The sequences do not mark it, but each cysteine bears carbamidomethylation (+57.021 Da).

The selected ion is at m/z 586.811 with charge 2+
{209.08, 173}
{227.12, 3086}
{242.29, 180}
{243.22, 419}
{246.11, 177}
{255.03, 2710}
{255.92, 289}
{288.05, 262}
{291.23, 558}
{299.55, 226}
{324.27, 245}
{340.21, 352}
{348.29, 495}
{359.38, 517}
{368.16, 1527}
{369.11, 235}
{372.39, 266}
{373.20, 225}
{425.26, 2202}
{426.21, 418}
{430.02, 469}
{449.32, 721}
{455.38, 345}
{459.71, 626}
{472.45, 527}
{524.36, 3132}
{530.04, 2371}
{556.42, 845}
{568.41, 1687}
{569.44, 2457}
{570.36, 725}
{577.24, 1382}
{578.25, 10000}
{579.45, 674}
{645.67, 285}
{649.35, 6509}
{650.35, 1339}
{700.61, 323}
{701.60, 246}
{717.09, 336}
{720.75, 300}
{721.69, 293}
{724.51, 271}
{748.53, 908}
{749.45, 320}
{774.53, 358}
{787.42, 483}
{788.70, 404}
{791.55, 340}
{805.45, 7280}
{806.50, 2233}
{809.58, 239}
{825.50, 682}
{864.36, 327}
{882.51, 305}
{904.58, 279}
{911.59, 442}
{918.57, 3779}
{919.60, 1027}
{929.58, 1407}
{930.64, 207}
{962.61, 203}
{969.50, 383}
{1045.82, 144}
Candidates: {"[Delta:H(2)C(2)]-DIIGVAETGSGK": "good, 85%"}
Modified residues: an acetaldehyde adduct on the N-terminus; Explained intensity: 57%; Bond coverage: 8 of 11; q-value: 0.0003; Precursor neutral mass: 1171.607 Da
Assignments:
mz,ion
291.23,y3
348.29,y4
449.32,y5
649.35,y7
748.53,y8
805.45,y9
918.57,y10
255.03,b2
368.16,b3
425.26,b4
524.36,b5
724.51,b7
825.50,b8
882.51,b9
969.50,b10
787.42,y9-18
227.12,a2
340.21,a3
369.11,b3+i
426.21,b4+i
650.35,y7+i
749.45,y8+i
806.50,y9+i
919.60,y10+i

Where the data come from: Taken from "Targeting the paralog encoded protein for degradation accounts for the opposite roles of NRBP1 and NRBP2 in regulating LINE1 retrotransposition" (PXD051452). The material is from Homo sapiens. Conditions of this sample: strain: MCF-7; material: cells; extract: immunoprecipitate, in-gel trypsin digest. The protease used was trypsin. Fragment masses are of low resolution, good to about 0.5 m/z.